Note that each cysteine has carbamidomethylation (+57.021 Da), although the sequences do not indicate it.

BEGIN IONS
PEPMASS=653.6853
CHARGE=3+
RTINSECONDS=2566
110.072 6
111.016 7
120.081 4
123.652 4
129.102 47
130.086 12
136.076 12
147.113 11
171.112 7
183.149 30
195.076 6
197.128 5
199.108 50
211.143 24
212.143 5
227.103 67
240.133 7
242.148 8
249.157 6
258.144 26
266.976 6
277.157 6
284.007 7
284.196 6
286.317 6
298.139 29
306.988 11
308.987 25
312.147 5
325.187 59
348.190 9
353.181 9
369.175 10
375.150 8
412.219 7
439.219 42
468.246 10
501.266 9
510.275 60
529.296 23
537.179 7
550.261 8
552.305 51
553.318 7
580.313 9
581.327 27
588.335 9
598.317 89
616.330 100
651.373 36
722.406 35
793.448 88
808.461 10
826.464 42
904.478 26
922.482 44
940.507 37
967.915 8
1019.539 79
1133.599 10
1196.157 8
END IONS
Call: KIDTASPLNPEAAVLYEK 99%
Modified residues: none
Molecular formula: C88H143N21O29
Monoisotopic mass: 1958.0361 Da
Precursor mass error: -1.0 ppm
Matched intensity: 88%
Taxon: Homo sapiens
Order not fixed by the main ion series: K1-A5, P7-L8, Y16-E17
Ion assignments: y1-H2O+ at 129.102; y1-NH3+ at 130.086; Imm-Y at 136.076; y1+ at 147.113; internal AV at 171.112; internal PL-CO at 183.149; internal PE-CO at 199.108; internal PL at 211.143; internal PE at 227.103; internal AAV at 242.148; y2-H2O+ at 258.144; internal LY at 277.157; internal AVL at 284.196; internal PEA at 298.139; internal PLN at 325.187; b7-H2O++ at 348.190; internal PEAA at 369.175; internal DTAS at 375.150; internal SPLN at 412.219; y3+ at 439.219; internal PEAAV at 468.246; y9-H2O++ at 501.266; y9++ at 510.275; b5+ at 529.296; y4+ at 552.305; internal PEAAVL at 581.327; a6+ at 588.335; b6-H2O+ at 598.317; b6+ at 616.330; y5+ at 651.373; y6+ at 722.406; y7+ at 793.448; b8-H2O+ at 808.461; b8+ at 826.464; y8-H2O+ at 904.478; y8+ at 922.482; b9+ at 940.507; y9+ at 1019.539; y10+ at 1133.599

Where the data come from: organism=Homo sapiens. Fragmentation type: HCD.